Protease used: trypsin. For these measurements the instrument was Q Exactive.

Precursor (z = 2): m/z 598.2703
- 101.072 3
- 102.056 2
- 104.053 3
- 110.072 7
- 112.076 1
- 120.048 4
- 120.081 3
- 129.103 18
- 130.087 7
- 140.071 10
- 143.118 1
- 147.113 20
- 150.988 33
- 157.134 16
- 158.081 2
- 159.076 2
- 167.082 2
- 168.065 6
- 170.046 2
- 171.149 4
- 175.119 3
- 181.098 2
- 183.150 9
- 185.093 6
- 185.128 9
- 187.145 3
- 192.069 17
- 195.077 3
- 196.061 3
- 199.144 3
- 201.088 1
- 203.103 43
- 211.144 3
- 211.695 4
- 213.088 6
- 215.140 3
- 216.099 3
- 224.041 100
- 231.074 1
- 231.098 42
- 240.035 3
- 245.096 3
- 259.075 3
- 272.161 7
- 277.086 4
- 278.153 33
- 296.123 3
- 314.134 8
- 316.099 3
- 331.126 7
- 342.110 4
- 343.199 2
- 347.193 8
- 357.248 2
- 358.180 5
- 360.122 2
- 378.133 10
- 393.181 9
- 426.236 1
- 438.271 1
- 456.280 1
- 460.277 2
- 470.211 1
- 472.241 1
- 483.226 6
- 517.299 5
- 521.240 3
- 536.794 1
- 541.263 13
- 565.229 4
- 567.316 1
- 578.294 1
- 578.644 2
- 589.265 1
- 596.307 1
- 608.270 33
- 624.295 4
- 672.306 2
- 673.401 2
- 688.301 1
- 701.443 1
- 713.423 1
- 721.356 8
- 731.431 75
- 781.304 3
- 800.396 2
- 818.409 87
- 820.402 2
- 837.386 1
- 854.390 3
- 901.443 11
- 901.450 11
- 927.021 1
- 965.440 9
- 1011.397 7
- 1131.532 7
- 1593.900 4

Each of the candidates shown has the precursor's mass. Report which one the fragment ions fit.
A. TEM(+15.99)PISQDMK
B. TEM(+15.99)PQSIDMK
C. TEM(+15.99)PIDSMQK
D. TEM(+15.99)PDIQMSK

Choose A, TEM(+15.99)PISQDMK. The number of matched b and y ions is 11 for A, 9 for B, 8 for C and 7 for D.

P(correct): 99%
Ions assigned: 101.072 [immonium Q]; 102.056 [immonium E]; 104.053 [immonium M]; 129.103 [y1-H2O]; 130.087 [y1-NH3]; 147.113 [y1]; 203.103 [a2]; 213.088 [b2-H2O]; 231.098 [b2]; 278.153 [y2]; 296.123 [y5-NH3++]; 314.134 [b3-CH4SO]; 331.126 [int. SQD]; 358.180 [int. M(+15.99)PI]; 360.122 [b3-H2O]; 378.133 [b3]; 393.181 [y3]; 426.236 [int. PISQ]; 483.226 [y8++]; 521.240 [y4]; 541.263 [int. PISQD]; 589.265 [p-H2O++]; 608.270 [y5]; 672.306 [int. PISQDM]; 721.356 [y6]; 800.396 [y7-H2O]; 818.409 [y7]; 854.390 [b8-CH4SO]; 901.443 [y8-CH4SO]; 965.440 [y8]